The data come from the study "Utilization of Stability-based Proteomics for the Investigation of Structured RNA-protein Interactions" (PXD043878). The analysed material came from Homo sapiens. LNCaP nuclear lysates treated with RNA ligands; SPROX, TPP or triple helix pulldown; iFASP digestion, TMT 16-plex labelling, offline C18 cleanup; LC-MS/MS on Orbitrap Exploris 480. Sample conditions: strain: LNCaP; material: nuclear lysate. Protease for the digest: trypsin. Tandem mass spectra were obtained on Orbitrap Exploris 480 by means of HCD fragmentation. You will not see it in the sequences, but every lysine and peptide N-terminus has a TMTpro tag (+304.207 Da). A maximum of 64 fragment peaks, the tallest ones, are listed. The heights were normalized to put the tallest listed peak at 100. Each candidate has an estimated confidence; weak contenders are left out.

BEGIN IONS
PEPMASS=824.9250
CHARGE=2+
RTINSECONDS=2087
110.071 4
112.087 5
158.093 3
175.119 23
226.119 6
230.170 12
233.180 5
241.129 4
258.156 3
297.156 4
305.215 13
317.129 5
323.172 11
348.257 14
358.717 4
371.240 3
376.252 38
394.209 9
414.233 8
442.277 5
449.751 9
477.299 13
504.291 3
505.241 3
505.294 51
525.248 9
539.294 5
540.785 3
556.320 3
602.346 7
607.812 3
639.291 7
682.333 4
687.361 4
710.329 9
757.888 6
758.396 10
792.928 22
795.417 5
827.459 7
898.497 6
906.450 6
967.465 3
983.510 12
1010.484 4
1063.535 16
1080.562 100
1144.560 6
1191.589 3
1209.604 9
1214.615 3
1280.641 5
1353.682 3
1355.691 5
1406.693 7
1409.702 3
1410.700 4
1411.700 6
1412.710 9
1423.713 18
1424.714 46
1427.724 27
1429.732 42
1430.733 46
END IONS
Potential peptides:
- AEPPQAMNALM(+15.99)R (highly likely, 95%)
Modifications: oxidation on M11
Formula: C63[13C]7H118N18[15N]2O21S2
Theoretical neutral mass: 1647.8397 Da
Precursor mass error: -2.6 ppm
Explained intensity: 54%
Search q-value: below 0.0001
Fragment ions: y1 at 175.12, y10 at 1144.56, b1 at 376.25, b2 at 505.29, b3 at 602.35, b5 at 827.46, b6 at 898.50, b9 at 1214.62, y1-17 at 158.09, y2-64 at 258.16, y3-64 at 371.24, y4-64 at 442.28, y5-64 at 556.32, y6-64 at 687.36, y7-64 at 758.40, y9-64 at 983.51, y10-64 at 1080.56, y11-64 at 1209.60, a1 at 348.26, a2 at 477.30, prec-64^2+ at 792.93, int. PQA at 297.16, int. AMN at 317.13, int. PPQ at 323.17, int. PPQA at 394.21, int. PPQAM at 525.25, int. PPQAMN at 639.29, immonium R-17 at 112.09, tag ion at 305.22